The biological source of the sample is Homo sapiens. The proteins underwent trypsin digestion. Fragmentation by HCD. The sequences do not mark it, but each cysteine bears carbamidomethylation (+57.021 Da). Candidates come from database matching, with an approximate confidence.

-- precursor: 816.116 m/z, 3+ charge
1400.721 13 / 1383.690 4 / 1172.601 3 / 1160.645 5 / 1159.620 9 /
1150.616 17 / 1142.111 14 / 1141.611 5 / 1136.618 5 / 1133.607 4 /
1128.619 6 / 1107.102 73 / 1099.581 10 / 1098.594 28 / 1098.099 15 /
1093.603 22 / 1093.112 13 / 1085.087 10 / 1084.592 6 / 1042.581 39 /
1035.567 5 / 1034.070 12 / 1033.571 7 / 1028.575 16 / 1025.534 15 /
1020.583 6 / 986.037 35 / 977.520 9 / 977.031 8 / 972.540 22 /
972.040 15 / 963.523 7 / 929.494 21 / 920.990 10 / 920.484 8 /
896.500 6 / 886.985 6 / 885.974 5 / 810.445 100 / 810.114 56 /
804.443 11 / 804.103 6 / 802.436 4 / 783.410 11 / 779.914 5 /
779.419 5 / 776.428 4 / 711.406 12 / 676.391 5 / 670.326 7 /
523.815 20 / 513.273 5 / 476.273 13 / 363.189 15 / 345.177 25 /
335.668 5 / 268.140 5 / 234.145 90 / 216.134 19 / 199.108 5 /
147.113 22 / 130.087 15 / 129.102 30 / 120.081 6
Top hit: QREQQLLEFLDRLTSLLESK (prob. 99%)
Modifications: none; Calculated monoisotopic mass: 2445.3227 Da; Protein match: Tetratricopeptide repeat protein 5 (TTC5, Q8N0Z6); Protein positions: 262-281; Species: Homo sapiens; Precursor neutral mass: 2445.326 Da; Order taken from the database: Q1-Q5, L10-D11, R12-T14
Peak assignments: 120.081 = Imm-F; 129.102 = y1-H2O; 130.087 = y1-NH3; 147.113 = y1; 216.134 = y2-H2O; 234.145 = y2; 268.140 = b2-NH3; 335.668 = b5++; 345.177 = y3-H2O; 363.189 = y3; 476.273 = y4; 513.273 = b8++; 523.815 = y9++; 670.326 = b5; 676.391 = y6; 711.406 = y12++; 783.410 = b6; 810.114 = p-H2O+++; 810.445 = p-NH3+++; 885.974 = b14++; 896.500 = b7; 920.484 = b15-H2O++; 920.990 = b15-NH3++; 929.494 = b15++; 977.031 = b16-H2O++; 977.520 = b16-NH3++; 986.037 = b16++; 1025.534 = b8; 1033.571 = b17-H2O++; 1034.070 = b17-NH3++; 1042.581 = b17++; 1098.099 = b18-H2O++; 1098.594 = b18-NH3++; 1107.102 = b18++; 1141.611 = b19-H2O++; 1142.111 = b19-NH3++; 1150.616 = b19++; 1172.601 = b9; 1383.690 = b11-NH3; 1400.721 = b11